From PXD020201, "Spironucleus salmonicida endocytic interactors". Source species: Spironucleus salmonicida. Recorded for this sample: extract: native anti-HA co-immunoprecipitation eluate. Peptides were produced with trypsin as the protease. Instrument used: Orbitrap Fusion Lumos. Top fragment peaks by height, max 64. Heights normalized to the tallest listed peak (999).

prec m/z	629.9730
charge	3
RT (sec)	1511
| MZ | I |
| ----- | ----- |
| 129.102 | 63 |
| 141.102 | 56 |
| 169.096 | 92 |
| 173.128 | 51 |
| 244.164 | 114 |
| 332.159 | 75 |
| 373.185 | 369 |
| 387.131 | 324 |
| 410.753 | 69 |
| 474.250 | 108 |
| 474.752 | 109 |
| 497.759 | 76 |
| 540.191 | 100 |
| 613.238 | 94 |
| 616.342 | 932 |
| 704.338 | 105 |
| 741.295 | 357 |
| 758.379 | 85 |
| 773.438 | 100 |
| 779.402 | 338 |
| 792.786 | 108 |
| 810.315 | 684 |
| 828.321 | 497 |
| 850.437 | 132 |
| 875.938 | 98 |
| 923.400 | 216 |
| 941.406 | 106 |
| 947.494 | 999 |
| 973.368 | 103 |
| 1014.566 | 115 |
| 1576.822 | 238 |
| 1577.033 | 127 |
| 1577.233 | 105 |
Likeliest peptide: AAMHSDQSLPAYPFQPK
P(correct): 0.99
PTMs: none
Elemental formula: C85H126N22O25S
Calculated mass: 1886.8985 Da
Precursor mass error: -0.7 ppm
Intensity explained: 76%
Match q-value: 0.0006
Source protein: Dynein heavy chain (SS50377_18281, V6LE55)
Precursor neutral mass: 1886.897 Da
Residues the ladder does not order: A1-D6, P13-Q15, P16-K17
Annotation:
y1-H2O+	129.102
internal PA-CO	141.102
internal PA	169.096
y2+	244.164
internal PAY	332.159
internal PFQ	373.185
y8++	474.250
y8++ isotope	474.752
b6+	613.238
y5+	616.342
internal PAYPFQ	704.338
b7+	741.295
y6+	779.402
b8-H2O+	810.315
b8+	828.321
y7+	850.437
b9-H2O+	923.400
b9+	941.406
y8+	947.494